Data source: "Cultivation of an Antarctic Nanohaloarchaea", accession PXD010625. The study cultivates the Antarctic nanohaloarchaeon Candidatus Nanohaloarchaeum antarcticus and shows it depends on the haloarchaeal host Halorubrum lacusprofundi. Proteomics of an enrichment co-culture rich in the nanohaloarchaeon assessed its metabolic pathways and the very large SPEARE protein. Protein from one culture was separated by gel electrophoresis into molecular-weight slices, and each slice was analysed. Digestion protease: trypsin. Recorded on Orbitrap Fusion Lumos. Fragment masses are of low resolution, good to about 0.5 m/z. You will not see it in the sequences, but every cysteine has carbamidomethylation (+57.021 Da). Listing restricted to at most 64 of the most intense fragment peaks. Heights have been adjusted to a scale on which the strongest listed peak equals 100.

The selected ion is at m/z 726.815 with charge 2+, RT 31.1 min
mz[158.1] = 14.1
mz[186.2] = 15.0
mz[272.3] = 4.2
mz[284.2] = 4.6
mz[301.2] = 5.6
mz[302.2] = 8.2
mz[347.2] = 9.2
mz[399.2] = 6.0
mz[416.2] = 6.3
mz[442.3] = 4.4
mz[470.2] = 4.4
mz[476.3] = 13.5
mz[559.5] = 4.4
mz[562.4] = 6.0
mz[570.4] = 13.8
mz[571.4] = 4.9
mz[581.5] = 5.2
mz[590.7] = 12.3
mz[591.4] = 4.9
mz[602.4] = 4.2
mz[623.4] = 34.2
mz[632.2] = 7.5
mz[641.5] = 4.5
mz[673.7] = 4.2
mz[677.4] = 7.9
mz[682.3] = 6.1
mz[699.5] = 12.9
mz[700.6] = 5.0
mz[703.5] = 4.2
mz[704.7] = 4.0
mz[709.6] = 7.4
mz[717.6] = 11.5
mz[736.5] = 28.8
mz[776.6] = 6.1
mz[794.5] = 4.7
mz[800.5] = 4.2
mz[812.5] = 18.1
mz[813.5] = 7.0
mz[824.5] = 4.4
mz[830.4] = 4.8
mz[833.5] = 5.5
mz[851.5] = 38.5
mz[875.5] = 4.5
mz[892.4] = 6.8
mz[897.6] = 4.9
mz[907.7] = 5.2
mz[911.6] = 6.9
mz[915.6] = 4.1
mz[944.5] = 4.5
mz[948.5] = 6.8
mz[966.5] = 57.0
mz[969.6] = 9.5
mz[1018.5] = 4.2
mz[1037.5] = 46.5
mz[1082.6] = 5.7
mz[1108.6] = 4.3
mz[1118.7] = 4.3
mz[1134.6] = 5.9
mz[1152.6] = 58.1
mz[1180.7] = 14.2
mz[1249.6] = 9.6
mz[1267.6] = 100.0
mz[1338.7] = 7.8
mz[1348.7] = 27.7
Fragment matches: 347.2 y(3)+ +TAR, 476.3 y(4)+ +E, 623.4 y(5)+ +F, 736.5 y(6)+ +L, 851.5 y(7)+ +D, 966.5 y(8)+ +D, 1037.5 y(9)+ +A, 1152.6 y(10)+ +D, 1267.6 y(11)+ +D, 1338.7 y(12)+ +A, 186.2 b(2)+ +NA, 301.2 b(3)+ +D, 416.2 b(4)+ +D, 602.4 b(6)+ +AD, 830.4 b(8)+ +DL, 833.5 y(7)-H2O+, 948.5 y(8)-H2O+, 1134.6 y(10)-H2O+, 1249.6 y(11)-H2O+, 284.2 b(3)-NH3+, 399.2 b(4)-NH3+, 470.2 b(5)-NH3+, 812.5 b(8)-H2O+, 158.1 a(2)+ or y(1)-NH3+, 717.6 parent-H2O++
Possible peptides:
#1 NADDADDLFETAR (very high)
PTMs: none | Molecular formula: C59H89N17O26 | Explained intensity: 66% | Cleavages seen: 10 of 12 | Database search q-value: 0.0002 | Order not shown by the fragments: T11-R13